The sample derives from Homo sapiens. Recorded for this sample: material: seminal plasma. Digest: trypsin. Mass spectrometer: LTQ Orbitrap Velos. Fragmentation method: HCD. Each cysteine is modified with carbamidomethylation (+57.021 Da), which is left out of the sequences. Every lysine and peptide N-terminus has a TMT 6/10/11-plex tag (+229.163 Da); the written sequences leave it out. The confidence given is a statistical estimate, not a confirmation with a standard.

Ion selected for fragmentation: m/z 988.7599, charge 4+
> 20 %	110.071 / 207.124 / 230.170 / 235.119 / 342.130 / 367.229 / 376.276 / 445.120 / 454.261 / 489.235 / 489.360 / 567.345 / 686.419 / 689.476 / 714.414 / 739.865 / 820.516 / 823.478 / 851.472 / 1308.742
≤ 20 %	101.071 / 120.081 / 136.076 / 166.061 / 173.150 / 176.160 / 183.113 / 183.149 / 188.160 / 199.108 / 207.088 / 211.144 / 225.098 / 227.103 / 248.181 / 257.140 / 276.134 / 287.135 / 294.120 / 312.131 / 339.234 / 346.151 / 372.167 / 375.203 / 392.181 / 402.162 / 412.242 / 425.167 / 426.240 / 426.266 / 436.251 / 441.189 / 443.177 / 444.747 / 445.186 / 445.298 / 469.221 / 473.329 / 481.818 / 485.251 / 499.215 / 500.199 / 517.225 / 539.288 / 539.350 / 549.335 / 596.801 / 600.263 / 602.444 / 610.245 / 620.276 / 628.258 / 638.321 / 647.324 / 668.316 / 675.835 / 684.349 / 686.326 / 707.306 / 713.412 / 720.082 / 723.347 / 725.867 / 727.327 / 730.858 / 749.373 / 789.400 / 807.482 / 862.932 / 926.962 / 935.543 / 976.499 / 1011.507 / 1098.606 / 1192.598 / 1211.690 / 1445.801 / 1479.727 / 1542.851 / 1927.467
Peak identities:
376.276 → y1 +K
489.360 → y2 +L
602.444 → y3 +L
689.476 → y4 +S
820.516 → y5 +M
935.543 → y6 +D
1098.606 → y7 +Y
1211.690 → y8 +L
1308.742 → y9 +P
1445.801 → y10 +H
1542.851 → y11 +P
367.229 → b1 +H
454.261 → b2 +S
567.345 → b3 +L
714.414 → b4 +F
851.472 → b5 +H
426.240 → b5^2+
539.288 → b7^2+ +PE
1192.598 → b8 +D
596.801 → b8^2+
647.324 → b9^2+ +T
675.835 → b10^2+ +G
739.865 → b11^2+ +Q
789.400 → b12^2+ +V
862.932 → b13^2+ +F
926.962 → b14^2+ +Q
976.499 → b15^2+ +V
436.251 → b2-18
549.335 → b3-18
638.321 → b9-18^2+
730.858 → b11-18^2+
1011.507 → b16-17^2+
339.234 → a1
426.266 → a2
539.350 → a3
686.419 → a4
823.478 → a5
183.149 → int(PL-28)
199.108 → int(PE-28)
207.088 → int(SH-18)
207.124 → int(HP-28)
211.144 → int(PL)
225.098 → int(SH)
227.103 → int(PE)
235.119 → int(HP)
276.134 → int(FQ)
287.135 → int(TGQ)
294.120 → int(SHS-18)
312.131 → int(SHS)
342.130 → int(PED)
372.167 → int(HSF)
375.203 → int(QVF)
392.181 → int(LYD)
402.162 → int(DTGQ)
443.177 → int(PEDT)
469.221 → int(HSFP)
485.251 → int(SLFH)
489.235 → int(PLYD)
500.199 → int(PEDTG)
620.276 → int(PLYDM)
628.258 → int(PEDTGQ)
707.306 → int(PLYDMS)
723.347 → int(PHPLYD)
101.071 → imm Q
110.071 → imm H
120.081 → imm F
136.076 → imm Y
230.170 → tag ion
Candidate sequences:
* HSLFHPEDTGQVFQVSHSFPHPLYDMSLLK - 0.99
Modified residues: only the fixed ones
Formula: C177[13C]8H273N43[15N]2O49S
Monoisotopic mass: 3951.0184 Da
Explained intensity: 85%
Bond coverage: 25 of 29
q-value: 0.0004
Observed mass: 3951.010 Da